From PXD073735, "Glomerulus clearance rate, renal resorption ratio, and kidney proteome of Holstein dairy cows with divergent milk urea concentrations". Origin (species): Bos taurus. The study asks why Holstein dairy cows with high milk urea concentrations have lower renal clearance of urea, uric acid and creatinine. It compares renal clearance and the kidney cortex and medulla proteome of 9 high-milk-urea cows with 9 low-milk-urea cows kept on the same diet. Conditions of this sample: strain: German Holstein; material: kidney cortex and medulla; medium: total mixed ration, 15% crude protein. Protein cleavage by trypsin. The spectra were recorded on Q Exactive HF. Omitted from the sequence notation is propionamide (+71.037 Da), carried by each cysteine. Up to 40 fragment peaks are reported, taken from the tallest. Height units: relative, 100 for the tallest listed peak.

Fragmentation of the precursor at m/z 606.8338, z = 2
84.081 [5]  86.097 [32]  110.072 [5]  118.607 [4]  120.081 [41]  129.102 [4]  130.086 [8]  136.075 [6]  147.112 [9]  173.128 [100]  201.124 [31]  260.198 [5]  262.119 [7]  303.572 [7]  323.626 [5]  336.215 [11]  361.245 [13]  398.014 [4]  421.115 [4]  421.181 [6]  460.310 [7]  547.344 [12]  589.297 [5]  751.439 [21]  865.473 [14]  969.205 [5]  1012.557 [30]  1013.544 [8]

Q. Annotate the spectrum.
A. [(147.112, "y1 +K"), (260.198, "y2 +L"), (361.245, "y3 +T"), (460.310, "y4 +V"), (547.344, "y5 +S"), (751.439, "y7 +GF"), (865.473, "y8 +N"), (1012.557, "y9 +F"), (201.124, "b2 +SI"), (129.102, "y1-H2O"), (130.086, "y1-NH3"), (173.128, "a2"), (262.119, "FN internal"), (84.081, "K-NH3 immonium"), (86.097, "L/I immonium"), (120.081, "F immonium")]

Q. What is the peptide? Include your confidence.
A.
1) SIFNGFSVTLK | 99%

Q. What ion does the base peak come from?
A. The peak at m/z 173.128 comes from a2, that is, the first 2 residues (SI), charge 1+, minus CO.

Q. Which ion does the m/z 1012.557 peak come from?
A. At m/z 1012.557: y9, corresponding to the last 9 residues (FNGFSVTLK), charge 1+.

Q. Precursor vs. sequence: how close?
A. The error is -1.6 ppm, given a calculated m/z of 606.8348.

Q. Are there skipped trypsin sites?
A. Zero.